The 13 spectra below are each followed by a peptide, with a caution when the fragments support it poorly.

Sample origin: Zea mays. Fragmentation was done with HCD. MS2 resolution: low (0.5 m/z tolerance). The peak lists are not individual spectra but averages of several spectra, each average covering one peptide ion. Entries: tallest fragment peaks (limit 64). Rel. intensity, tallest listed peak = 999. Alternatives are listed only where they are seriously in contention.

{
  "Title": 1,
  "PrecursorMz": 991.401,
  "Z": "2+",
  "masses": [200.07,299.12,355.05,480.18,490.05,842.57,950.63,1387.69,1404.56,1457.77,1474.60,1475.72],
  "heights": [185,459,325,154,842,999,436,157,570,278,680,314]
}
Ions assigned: 1474.60 y12; 1457.77 y12-NH3; 490.05 b4-H2O; 1404.56 b12-H2O; 480.18 a4; 1475.72 y12 isotope
Peptide: EM(+15.99)C(+57.02)AADDISYSYEHFK - 0.60

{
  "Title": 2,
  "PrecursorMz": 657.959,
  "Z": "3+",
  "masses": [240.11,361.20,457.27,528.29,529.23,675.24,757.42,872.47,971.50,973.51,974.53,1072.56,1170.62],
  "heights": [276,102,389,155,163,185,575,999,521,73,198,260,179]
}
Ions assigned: 457.27 y4; 757.42 y7; 872.47 y8; 971.50 y9; 1072.56 y10; 675.24 b6; 529.23 b5-H2O; 973.51 a9
Peptide: DSESQQQPTVDDANANPR - 0.90

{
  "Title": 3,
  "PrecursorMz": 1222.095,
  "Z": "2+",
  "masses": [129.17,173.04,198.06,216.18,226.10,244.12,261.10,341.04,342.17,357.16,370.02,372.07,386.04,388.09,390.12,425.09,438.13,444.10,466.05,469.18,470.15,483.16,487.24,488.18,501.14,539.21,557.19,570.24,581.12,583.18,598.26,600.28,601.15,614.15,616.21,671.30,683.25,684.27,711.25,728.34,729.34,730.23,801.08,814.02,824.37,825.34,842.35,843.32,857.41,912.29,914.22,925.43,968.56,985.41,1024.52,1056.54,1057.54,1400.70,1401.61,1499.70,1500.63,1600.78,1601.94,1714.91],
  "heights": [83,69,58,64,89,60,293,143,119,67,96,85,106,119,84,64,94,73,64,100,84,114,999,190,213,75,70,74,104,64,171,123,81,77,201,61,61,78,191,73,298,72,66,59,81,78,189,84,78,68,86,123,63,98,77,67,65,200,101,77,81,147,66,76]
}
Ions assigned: 261.10 y2; 390.12 y3; 487.24 y4; 600.28 y5; 728.34 y6; 857.41 y7; 985.41 y8; 1056.54 y9; 1401.61 y12; 1500.63 y13; 1714.91 y15; 173.04 b2; 388.09 b4; 501.14 b5; 616.21 b6; 729.34 b7; 842.35 b8; 244.12 y2-NH3; 372.07 y3-H2O; 469.18 y4-H2O; 583.18 y5-NH3; 968.56 y8-NH3; 370.02 b4-H2O; 483.16 b5-H2O; 598.26 b6-H2O; 711.25 b7-H2O; 824.37 b8-H2O; 925.43 b9-H2O; 1024.52 b10-H2O; 488.18 y4 isotope; 730.23 b7 isotope; 843.32 b8 isotope
Peptide: DGSQLDLLTVN(+0.98)ETAQEQLPENK - 0.95

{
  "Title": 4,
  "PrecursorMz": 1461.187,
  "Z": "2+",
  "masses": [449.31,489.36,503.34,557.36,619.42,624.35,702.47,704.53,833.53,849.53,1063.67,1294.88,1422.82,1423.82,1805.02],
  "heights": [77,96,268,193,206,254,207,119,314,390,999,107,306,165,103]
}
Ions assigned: 624.35 y6; 849.53 y8; 1063.67 y10; 1422.82 y13; 619.42 b8; 704.53 y7-NH3; 702.47 b9-H2O; 1423.82 y13 isotope
Peptide: AAAGGGAYTGPEDSFFEMVTLQPGGVYTK - 0.60

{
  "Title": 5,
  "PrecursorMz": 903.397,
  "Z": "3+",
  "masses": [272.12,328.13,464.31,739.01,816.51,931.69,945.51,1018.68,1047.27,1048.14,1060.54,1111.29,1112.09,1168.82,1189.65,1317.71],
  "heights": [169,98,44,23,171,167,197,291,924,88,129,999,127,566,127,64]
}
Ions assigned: 816.51 y7; 945.51 y8; 1060.54 y9; 1189.65 y10; 1317.71 y11; 931.69 y16^2+; 1018.68 y18^2+; 1047.27 y19^2+; 1111.29 y21^2+; 1168.82 y22^2+; 464.31 y8-H2O^2+; 272.12 y2 or b3
Peptide: AAETDGAGSSGDKDEKEDEKEETGPR - 0.90

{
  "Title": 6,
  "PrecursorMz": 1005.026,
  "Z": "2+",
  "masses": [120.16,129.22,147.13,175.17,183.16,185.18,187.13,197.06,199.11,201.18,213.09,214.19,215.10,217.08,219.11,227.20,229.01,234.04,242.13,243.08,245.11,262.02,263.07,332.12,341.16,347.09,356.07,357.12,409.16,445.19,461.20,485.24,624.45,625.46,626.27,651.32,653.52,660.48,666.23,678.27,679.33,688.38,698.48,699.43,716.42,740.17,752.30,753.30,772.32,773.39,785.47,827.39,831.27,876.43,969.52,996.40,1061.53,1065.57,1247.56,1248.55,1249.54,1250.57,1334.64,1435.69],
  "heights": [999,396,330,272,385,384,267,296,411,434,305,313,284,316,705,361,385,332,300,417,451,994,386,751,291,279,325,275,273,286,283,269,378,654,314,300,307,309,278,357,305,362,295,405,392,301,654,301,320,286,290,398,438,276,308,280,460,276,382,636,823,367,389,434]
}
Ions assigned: 147.13 y1; 716.42 y6; 1061.53 y9; 1247.56 y11; 624.45 y11^2+; 1334.64 y12; 1435.69 y13; 219.11 b2; 332.12 b3; 445.19 b4; 698.48 y6-H2O
Peptide: FALLETSSVDDDLSQLKK - 0.99

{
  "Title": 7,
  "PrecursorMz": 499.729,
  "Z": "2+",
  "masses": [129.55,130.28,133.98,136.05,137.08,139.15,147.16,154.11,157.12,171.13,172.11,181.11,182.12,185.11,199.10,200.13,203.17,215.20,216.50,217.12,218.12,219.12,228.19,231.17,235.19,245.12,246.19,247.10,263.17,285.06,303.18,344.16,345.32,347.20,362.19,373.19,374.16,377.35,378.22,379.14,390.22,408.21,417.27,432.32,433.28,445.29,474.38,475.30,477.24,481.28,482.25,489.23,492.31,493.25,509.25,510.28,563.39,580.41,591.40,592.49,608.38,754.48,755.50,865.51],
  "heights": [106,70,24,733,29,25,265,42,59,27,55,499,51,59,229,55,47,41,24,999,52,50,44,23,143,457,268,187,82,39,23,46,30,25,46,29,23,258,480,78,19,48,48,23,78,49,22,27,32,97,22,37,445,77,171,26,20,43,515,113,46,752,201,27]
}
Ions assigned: 147.16 y1; 246.19 y2; 377.35 y3; 492.31 y4; 591.40 y5; 754.48 y6; 245.12 b2; 408.21 b3; 474.38 y4-H2O; 475.30 y4-NH3; 865.51 y7-H2O; 390.22 b3-H2O; 489.23 b4-H2O; 217.12 a2; 136.05 imm Y; 493.25 y4 isotope; 592.49 y5 isotope; 755.50 y6 isotope
Peptide: DEYVDMVK - 0.99
Species: Zea mays

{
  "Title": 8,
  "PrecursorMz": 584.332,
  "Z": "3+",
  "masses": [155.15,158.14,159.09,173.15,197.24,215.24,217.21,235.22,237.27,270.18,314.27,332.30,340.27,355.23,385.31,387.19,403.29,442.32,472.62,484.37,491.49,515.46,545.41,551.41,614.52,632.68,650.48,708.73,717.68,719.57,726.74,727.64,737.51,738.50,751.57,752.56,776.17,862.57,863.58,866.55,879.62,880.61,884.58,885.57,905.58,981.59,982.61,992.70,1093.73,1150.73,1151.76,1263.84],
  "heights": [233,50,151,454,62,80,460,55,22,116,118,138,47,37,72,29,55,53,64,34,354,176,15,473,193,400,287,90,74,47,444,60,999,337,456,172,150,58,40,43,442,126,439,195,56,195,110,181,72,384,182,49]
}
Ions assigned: 515.46 y4; 614.52 y5; 751.57 y6; 879.62 y7; 992.70 y8; 1093.73 y9; 1150.73 y10; 1263.84 y11; 632.68 y11^2+; 726.74 y13^2+; 776.17 y14^2+; 387.19 b4; 158.14 y1-NH3; 862.57 y7-NH3; 717.68 y13-H2O^2+; 173.15 a2; 752.56 y6 isotope; 863.58 y7-NH3 isotope; 880.61 y7 isotope; 1151.76 y10 isotope
Peptide: AEVSTIGTIQHVNLIR - 0.99

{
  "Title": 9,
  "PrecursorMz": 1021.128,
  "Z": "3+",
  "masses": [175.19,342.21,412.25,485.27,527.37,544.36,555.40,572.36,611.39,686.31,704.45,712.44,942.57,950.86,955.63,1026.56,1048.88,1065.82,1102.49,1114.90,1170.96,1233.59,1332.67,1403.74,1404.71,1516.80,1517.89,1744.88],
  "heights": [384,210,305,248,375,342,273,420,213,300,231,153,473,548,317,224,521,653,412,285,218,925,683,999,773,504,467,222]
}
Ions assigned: 175.19 y1; 942.57 y8; 1102.49 y9; 1233.59 y10; 1332.67 y11; 1403.74 y12; 1516.80 y13; 1744.88 y15; 950.86 y17^2+; 1065.82 y19^2+; 572.36 b5; 555.40 b5-NH3; 686.31 b6-NH3; 1114.90 y20-H2O^2+ or y20-NH3^2+; 1404.71 y12 isotope; 1517.89 y13 isotope
Peptide: AANEWMLDTEGVN(+0.98)LLAVMC(+57.02)HEDVDATR - 0.85 or AAN(+0.98)EWMLDTEGVNLLAVMC(+57.02)HEDVDATR - 0.05
The fragments leave the site open.

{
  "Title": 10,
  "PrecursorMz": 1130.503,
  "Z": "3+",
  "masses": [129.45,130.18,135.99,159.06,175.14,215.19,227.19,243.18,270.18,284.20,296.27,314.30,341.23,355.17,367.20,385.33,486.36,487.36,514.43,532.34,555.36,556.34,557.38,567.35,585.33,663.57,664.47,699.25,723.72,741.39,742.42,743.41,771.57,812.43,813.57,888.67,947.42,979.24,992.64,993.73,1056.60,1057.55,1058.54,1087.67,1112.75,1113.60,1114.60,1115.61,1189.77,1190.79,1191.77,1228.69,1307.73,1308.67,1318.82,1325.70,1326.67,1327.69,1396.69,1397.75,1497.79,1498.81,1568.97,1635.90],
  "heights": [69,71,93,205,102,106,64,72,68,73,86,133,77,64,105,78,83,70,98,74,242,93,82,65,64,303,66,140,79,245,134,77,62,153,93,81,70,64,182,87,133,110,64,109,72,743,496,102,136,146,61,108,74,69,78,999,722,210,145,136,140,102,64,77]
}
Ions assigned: 175.14 y1; 555.36 y4; 741.39 y5; 812.43 y6; 1056.60 y8; 1113.60 y9; 1228.69 y10; 1325.70 y11; 663.57 y11^2+; 1396.69 y12; 699.25 y12^2+; 1497.79 y13; 1568.97 y14; 1087.67 y30^3+; 243.18 b2; 314.30 b3; 385.33 b4; 532.34 b5; 1190.79 b11; 1635.90 b16; 1307.73 y11-H2O; 1318.82 y24-H2O^2+; 296.27 b3-H2O; 514.43 b5-H2O; 215.19 a2; 159.06 imm W; 556.34 y4 isotope; 742.42 y5 isotope; 813.57 y6 isotope; 1057.55 y8 isotope; 1114.60 y9 isotope; 1191.77 b11 isotope; 1326.67 y11 isotope; 1397.75 y12 isotope; 1498.81 y13 isotope
Peptide: ELAAFFGQ(+0.98)TSHETTGGWATAPDGPFAWGYC(+57.02)R - 0.99

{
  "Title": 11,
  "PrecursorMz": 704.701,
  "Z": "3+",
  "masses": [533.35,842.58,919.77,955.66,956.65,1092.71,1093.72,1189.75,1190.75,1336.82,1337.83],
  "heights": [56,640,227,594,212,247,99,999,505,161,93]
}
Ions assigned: 842.58 y7; 955.66 y8; 1092.71 y9; 1189.75 y10; 1336.82 y11; 533.35 b5; 956.65 y8 isotope; 1093.72 y9 isotope; 1190.75 y10 isotope; 1337.83 y11 isotope
Peptide: AGEQFGSVFPHLITQDLPR - 0.90

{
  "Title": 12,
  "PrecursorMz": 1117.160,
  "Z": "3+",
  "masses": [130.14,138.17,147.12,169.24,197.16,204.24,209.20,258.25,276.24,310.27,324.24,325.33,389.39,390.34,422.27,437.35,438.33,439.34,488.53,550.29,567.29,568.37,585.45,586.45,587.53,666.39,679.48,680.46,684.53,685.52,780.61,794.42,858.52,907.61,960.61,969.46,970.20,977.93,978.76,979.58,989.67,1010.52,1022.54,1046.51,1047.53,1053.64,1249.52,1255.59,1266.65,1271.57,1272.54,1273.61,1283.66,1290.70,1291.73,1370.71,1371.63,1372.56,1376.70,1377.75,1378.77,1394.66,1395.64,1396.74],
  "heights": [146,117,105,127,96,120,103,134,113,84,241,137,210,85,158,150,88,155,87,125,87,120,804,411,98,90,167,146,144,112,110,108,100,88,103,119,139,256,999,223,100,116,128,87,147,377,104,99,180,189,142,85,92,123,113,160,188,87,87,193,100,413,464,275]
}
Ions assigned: 147.12 y1; 276.24 y2; 389.39 y3; 488.53 y4; 585.45 y5; 684.53 y6; 1046.51 y9; 1290.70 y11; 978.76 y17^2+; 209.20 b2; 324.24 b3; 437.35 b4; 550.29 b5; 679.48 b6; 907.61 b8; 1022.54 b9; 1266.65 b11; 1394.66 b12; 258.25 y2-H2O; 1376.70 b12-H2O; 586.45 y5 isotope; 1291.73 y11 isotope
Peptide: AHDILENNDEDQPPLN(+0.98)NEDESC(+57.02)DVPVLEK - 0.45 or AHDILENNDEDQPPLNN(+0.98)EDESC(+57.02)DVPVLEK - 0.30 or AHDILENNDEDQ(+0.98)PPLNNEDESC(+57.02)DVPVLEK - 0.20
The fragments leave the site open.

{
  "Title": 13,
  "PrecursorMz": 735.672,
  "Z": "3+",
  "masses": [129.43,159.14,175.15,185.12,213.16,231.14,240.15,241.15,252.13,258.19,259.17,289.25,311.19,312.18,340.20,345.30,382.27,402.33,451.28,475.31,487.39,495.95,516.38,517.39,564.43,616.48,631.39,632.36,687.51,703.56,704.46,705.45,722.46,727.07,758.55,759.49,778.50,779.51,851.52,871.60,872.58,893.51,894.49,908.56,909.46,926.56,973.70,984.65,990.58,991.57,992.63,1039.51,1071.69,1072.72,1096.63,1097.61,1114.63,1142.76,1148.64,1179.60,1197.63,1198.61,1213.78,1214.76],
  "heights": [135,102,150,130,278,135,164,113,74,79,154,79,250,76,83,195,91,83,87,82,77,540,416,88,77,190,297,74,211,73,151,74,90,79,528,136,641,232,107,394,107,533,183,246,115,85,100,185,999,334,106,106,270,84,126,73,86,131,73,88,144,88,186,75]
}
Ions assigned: 175.15 y1; 289.25 y2; 402.33 y3; 516.38 y4; 631.39 y5; 778.50 y6; 893.51 y7; 990.58 y8; 495.95 y8^2+; 1148.64 y10; 259.17 b2; 722.46 b6; 926.56 b8; 1114.63 b10; 340.20 b3-H2O; 704.46 b6-H2O; 851.52 b7-H2O; 908.56 b8-H2O; 1039.51 b9-H2O; 1197.63 b11-H2O; 231.14 a2; 517.39 y4 isotope; 632.36 y5 isotope; 705.45 b6-H2O isotope; 779.51 y6 isotope; 894.49 y7 isotope; 991.57 y8 isotope; 1198.61 b11-H2O isotope
Peptide: EEVLNHFGMGTPDFDNLNR - 0.99